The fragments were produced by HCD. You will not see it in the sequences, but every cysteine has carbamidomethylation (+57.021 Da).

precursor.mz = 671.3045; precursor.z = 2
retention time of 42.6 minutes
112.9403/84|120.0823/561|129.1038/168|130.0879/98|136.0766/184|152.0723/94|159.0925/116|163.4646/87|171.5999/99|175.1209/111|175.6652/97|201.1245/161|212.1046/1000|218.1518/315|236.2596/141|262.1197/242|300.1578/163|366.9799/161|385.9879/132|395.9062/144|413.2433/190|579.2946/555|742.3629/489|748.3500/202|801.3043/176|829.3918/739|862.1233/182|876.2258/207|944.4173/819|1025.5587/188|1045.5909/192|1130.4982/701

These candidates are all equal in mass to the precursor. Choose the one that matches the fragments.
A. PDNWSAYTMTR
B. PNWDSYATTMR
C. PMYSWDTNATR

The answer is B. b and y ions matched: 3 for A, 7 for B and 1 for C.

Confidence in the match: confident
Labelled peaks: 136.08 [imm(Y)], 159.09 [imm(W)], 175.12 [y1], 212.10 [b2], 579.29 [y5], 742.36 [y6], 829.39 [y7], 944.42 [y8], 1130.50 [y9]